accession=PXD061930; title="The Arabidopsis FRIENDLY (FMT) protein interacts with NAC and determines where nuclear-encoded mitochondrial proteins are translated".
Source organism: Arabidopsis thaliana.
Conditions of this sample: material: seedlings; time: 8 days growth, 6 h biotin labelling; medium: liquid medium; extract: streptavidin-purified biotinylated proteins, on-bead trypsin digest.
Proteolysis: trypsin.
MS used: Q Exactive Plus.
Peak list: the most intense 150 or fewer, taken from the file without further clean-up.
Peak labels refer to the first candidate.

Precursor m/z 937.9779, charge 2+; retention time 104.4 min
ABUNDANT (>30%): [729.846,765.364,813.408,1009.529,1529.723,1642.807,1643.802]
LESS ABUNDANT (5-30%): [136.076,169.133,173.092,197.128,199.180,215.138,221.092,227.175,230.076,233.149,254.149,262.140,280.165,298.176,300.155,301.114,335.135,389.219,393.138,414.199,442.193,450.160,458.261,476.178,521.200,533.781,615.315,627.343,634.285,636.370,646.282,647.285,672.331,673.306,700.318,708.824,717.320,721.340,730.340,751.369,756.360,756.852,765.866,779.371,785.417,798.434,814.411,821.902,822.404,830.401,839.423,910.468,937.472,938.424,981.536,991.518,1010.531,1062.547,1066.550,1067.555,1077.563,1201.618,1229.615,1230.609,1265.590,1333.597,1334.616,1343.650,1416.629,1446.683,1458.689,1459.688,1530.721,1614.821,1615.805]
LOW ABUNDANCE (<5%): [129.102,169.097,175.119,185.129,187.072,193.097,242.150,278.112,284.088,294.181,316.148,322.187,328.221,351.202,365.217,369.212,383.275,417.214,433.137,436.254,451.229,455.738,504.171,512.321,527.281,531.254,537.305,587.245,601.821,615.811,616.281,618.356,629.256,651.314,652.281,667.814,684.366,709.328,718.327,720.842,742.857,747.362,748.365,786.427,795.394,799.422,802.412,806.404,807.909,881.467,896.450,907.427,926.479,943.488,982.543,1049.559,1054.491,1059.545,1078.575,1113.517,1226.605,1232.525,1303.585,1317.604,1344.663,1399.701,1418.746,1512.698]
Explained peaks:
233.149 → y2 +IT
1062.547 → y10
227.175 → b2 +IL
383.275 → b3 +R
512.321 → b4 +E
627.343 → b5 +D
684.366 → b6 +G
813.408 → b7 +E
910.468 → b8 +P
455.738 → b8^2
1009.529 → b9 +V
1066.550 → b10 +G
533.781 → b10^2
1229.615 → b11 +Y
615.315 → b11^2
1343.650 → b12 +N
672.331 → b12^2
1458.689 → b13 +D
729.846 → b13^2
1529.723 → b14 +A
765.364 → b14^2
1642.807 → b15 +L
821.902 → b15^2
215.138 → y2-18
328.221 → y3-18
795.394 → b7-18
991.518 → b9-18
720.842 → b13-18^2
721.340 → b13-17^2
1512.698 → b14-17
756.360 → b14-18^2
756.852 → b14-17^2
199.180 → a2
785.417 → a7
981.536 → a9
1201.618 → a11
169.133 → internal PV-28
185.129 → internal AL
187.072 → internal GE
193.097 → internal GY-28
197.128 → internal PV
221.092 → internal GY
230.076 → internal ND
254.149 → internal PVG
278.112 → internal YN
300.155 → internal DAL
301.114 → internal NDA
335.135 → internal GYN
393.138 → internal YND
414.199 → internal NDAL
417.214 → internal PVGY
450.160 → internal GYND
531.254 → internal PVGYN
646.282 → internal PVGYND
136.076 → imm(Y)
615.811 → b11^2 13C
647.285 → internal PVGYND 13C
765.866 → b14^2 13C
786.427 → a7 13C
814.411 → b7 13C
822.404 → b15^2 13C
982.543 → a9 13C
1010.531 → b9 13C
1067.555 → b10 13C
1230.609 → b11 13C
1344.663 → b12 13C
1459.688 → b13 13C
1530.721 → b14 13C
1643.802 → b15 13C
Suggested sequence: ILREDGEPVGYNDALIT [almost certain]
Formula: C82H131N21O29
Calculated monoisotopic mass: 1873.9422 Da
Explained intensity: 71%
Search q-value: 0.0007
Residues whose order the peaks leave open: I16-T17